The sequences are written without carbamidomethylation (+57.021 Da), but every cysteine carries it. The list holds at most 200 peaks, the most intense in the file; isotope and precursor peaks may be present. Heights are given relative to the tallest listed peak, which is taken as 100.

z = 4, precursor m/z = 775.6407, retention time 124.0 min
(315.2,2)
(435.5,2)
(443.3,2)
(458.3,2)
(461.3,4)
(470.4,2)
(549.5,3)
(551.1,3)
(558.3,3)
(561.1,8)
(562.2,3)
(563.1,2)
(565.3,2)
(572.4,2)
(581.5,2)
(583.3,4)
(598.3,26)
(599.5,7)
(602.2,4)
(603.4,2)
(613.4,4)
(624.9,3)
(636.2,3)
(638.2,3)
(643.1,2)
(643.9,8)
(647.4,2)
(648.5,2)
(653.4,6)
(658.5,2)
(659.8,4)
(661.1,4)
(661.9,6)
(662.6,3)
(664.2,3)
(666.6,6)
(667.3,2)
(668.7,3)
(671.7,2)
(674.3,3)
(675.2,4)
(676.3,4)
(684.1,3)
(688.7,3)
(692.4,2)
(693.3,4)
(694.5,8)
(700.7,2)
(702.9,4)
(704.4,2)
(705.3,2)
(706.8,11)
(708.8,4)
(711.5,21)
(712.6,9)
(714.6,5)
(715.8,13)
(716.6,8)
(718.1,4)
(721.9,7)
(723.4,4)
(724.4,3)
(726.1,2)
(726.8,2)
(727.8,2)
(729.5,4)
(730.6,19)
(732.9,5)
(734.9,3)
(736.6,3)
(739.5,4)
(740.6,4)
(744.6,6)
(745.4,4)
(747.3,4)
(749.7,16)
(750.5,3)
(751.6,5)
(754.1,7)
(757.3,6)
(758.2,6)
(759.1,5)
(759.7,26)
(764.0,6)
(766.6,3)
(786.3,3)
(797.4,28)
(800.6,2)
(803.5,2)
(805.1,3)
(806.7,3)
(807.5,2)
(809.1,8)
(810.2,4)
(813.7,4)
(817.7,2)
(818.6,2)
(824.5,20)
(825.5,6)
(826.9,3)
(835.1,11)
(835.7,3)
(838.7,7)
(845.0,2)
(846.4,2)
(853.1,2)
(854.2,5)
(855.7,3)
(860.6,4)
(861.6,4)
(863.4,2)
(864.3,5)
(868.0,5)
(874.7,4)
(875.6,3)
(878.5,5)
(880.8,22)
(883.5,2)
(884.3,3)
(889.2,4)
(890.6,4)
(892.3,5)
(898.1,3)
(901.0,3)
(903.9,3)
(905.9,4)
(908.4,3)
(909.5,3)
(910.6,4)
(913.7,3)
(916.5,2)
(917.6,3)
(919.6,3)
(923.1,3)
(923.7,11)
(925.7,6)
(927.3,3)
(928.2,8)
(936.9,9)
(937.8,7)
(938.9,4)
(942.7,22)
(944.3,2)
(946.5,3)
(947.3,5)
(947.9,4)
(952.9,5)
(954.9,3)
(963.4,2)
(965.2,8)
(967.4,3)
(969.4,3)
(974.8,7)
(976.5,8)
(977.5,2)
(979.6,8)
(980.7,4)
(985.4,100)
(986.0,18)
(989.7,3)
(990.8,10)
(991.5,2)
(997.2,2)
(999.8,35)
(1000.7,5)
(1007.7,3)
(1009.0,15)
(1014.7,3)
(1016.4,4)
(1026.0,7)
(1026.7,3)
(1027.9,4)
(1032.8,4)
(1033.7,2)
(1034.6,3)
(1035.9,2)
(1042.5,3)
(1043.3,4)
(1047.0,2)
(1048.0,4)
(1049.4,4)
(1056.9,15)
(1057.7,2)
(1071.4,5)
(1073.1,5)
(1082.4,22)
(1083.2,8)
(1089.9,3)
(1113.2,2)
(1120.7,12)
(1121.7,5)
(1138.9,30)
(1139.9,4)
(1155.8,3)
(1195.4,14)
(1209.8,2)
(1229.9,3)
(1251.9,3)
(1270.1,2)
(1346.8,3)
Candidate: LEHQDRIDIPELPEDAGSFLIIHQGEQ
Conf.: almost certain
PTMs: none
Chemical formula: C136H211N37O46
Bonds covered: 11 of 26
Precursor neutral mass: 3098.534 Da
Order not fixed by the main ion series: L1-I9, P10-E11, P13-A16, G17-S18, Q24-E26
Ion assignments:
| m/z | ion |
|---|---|
| 985.4 | b26³⁺ |
| 999.8 | b18-H2O²⁺ |
| 1138.9 | b20²⁺ |
| 797.4 | b21³⁺ |
| 759.7 | b20³⁺ |
| 598.3 | y5 |
| 1082.4 | b19²⁺ |
| 880.8 | b23³⁺ |
| 711.5 | y6 |
| 824.5 | y7 |
| 730.6 | b12²⁺ |
| 1009.0 | b18²⁺ |
| 1195.4 | b21²⁺ |
| 1120.7 | b9 |
| 990.8 | y18²⁺ |
| 712.6 | y6 M+1 |
| 936.9 | b16²⁺ |
| 825.5 | y7 M+1 |
| 1121.7 | b9 M+1 |
| 461.3 | y4 |
| 1346.8 | b11 |

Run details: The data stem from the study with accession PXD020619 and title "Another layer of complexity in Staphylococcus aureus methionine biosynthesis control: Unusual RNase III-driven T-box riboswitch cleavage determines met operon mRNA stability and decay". Source species: Staphylococcus aureus subsp. aureus str. Newman. Conditions of this sample: strain: Newman; material: cells; medium: chemically defined medium without methionine; treatment: methionine addition after methionine deprivation; dose: 10 mM methionine; time: 240 min after methionine addition; method: Orbitrap Elite, label-free. The proteins were cleaved with trypsin. The fragments were produced by CID. Fragment tolerance: 0.5 m/z.